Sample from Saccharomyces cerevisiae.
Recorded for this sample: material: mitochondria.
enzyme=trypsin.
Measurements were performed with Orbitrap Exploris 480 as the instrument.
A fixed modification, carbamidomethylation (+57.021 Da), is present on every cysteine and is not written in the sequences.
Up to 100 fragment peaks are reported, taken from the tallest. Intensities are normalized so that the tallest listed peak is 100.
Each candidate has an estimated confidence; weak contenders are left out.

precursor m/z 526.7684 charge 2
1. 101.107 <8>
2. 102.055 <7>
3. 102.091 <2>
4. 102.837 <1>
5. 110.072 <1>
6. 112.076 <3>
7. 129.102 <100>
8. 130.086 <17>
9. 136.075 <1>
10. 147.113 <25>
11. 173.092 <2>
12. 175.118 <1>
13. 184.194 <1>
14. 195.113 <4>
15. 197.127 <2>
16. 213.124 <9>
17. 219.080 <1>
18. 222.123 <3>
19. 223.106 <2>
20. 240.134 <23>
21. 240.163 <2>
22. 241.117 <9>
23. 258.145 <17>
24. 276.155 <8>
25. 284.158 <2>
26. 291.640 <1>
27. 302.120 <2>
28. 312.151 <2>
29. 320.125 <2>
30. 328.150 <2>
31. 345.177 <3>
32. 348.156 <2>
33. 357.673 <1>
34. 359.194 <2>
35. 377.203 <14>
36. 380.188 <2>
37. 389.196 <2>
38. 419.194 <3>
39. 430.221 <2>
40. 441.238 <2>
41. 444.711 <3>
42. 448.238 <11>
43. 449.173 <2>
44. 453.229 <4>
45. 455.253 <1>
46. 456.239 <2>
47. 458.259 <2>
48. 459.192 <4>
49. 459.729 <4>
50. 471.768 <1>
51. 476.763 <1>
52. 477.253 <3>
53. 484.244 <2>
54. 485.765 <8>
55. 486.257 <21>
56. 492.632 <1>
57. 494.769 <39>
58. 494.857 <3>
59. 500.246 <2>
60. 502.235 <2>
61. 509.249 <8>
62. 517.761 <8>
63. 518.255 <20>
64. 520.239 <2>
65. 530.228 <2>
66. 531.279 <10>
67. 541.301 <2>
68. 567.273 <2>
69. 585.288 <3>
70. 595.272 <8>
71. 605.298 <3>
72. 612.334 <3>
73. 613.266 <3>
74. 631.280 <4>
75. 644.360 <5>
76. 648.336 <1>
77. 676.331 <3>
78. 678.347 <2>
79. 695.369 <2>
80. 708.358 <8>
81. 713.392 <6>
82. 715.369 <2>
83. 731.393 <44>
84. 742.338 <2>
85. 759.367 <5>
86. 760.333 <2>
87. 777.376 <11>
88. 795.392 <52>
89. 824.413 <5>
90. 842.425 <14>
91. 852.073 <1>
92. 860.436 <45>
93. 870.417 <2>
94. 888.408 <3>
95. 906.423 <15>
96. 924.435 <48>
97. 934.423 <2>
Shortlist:
#1 KESLM[Oxidation]ATEK (99%)
Formula: C43H77N11O17S | Theoretical neutral mass: 1051.5220 Da | Error: +0.3 ppm | Share of listed intensity explained: 80% | Cleavages seen: 8 of 8 | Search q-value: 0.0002 | Source protein: Cytochrome c oxidase subunit 13, mitochondrial (COX13, P32799) | Organism: Saccharomyces cerevisiae | Cleavage: one end was not made by the enzyme | Residues whose order the peaks leave open: none
Ions assigned: y1 = 147.113; y2 = 276.155; y3 = 377.203; y4 = 448.238; y5 = 595.272; y6 = 708.358; y7 = 795.392; y8 = 924.435; b2 = 258.145; b3 = 345.177; b4 = 458.259; b5 = 605.298; b6 = 676.331; b7 = 777.376; b7^2+ = 389.196; b8 = 906.423; y1-18 = 129.102; y1-17 = 130.086; y3-18 = 359.194; y5-64 = 531.279; y6-64 = 644.360; y7-64 = 731.393; y8-64 = 860.436; b2-18 = 240.134; b2-17 = 241.117; b3-17 = 328.150; b4-17 = 441.238; b5-64 = 541.301; b6-64 = 612.334; b7-18 = 759.367; b7-18^2+ = 380.188; b8-64 = 842.425; b8-18 = 888.408; b8-18^2+ = 444.711; a1 = 101.107; a6 = 648.336; prec-64^2+ = 494.769; prec-18^2+ = 517.761; prec-17^2+ = 518.255; int AT = 173.092; int M[Oxidation]A = 219.080; int M[Oxidation]AT = 320.125; int SLM[Oxidation] = 348.156; int SLM[Oxidation]A = 419.194; int M[Oxidation]ATE = 449.173; E immonium = 102.055